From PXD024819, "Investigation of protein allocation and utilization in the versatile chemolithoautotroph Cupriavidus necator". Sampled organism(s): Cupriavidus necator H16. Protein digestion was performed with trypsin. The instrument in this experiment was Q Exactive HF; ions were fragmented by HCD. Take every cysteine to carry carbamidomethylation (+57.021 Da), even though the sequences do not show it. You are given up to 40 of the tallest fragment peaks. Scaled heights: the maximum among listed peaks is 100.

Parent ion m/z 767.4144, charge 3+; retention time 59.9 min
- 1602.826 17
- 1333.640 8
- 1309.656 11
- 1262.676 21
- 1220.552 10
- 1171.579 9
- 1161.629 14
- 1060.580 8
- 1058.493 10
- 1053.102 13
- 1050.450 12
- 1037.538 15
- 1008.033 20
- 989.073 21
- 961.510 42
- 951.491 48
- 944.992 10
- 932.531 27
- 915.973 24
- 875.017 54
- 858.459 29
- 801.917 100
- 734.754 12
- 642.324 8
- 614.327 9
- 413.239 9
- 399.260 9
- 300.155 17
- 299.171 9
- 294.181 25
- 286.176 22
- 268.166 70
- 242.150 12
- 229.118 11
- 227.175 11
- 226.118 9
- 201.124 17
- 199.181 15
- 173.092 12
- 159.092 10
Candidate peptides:
#1 ATLLADLPGWTTVPDRDAIFK (0.99)
Modifications: none; Molecular formula: C106H166N26O31; Monoisotopic mass: 2299.2212 Da; Precursor mass error: +0.1 ppm; Share of listed intensity explained: 69%; Bond coverage: 11 of 20; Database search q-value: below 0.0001; Order taken from the database: A1-T2, P8-W10, P14-I19, F20-K21
Matched peaks:
y14^2 801.917
b3-H2O 268.166
y17^2 951.491
y8 961.510
y15^2 858.459
y2 294.181
y16^2 915.973
b3 286.176
y11 1262.676
y18^2 1008.033
y14 1602.826
int. TV 201.124
int. LAD 300.155
int. LL-CO 199.181
y10 1161.629
b2 173.092
int. DL 229.118
int. LL 227.175
imm. W 159.092
b4 399.260
int. LLAD 413.239
int. PGWTTV 642.324
y9 1060.580